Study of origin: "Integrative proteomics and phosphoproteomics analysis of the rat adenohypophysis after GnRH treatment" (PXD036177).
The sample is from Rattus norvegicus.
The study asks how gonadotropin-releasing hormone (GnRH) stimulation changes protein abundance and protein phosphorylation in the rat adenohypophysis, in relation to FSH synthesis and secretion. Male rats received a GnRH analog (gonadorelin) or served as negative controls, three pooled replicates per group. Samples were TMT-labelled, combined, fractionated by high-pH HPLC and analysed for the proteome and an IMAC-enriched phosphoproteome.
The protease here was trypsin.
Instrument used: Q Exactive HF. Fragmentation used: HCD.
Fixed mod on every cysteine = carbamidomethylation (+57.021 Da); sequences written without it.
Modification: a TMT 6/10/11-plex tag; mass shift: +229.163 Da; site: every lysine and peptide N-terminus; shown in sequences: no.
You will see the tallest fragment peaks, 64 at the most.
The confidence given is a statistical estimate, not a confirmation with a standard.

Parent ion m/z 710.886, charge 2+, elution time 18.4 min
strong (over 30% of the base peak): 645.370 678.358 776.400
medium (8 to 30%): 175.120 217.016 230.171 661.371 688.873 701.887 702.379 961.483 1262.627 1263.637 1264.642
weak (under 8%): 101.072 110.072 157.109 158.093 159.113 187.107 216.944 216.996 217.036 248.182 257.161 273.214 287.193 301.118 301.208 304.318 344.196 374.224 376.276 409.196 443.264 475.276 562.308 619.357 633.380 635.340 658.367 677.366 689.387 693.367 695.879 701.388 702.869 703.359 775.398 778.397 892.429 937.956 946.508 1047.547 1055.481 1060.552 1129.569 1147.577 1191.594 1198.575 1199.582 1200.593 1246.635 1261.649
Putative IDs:
1. GSTSVN[Deamidated]GQVSVR [0.99]
Modified residues: deamidation on N6
Elemental formula: C55[13C]4H102N17[15N]O22
Calculated monoisotopic mass: 1419.7521 Da
Explained intensity: 46%
Cleavages seen: 10 of 11
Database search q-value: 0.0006
Fragment matches: [(645.370, "y6"), (776.400, "b6"), (175.120, "y1"), (230.171, "cleaved tag"), (961.483, "b8"), (702.379, "prec-NH3++"), (701.887, "prec-H2O++"), (661.371, "b5"), (562.308, "b4"), (158.093, "y1-NH3"), (374.224, "b2"), (287.193, "b1"), (1246.635, "b11"), (257.161, "y2-NH3"), (1060.552, "b9"), (344.196, "y3-NH3"), (946.508, "y9"), (475.276, "b3"), (157.109, "y1-H2O"), (1147.577, "b10"), (1129.569, "b10-H2O"), (1047.547, "y10"), (633.380, "a5"), (443.264, "y4-NH3"), (101.072, "imm Q")]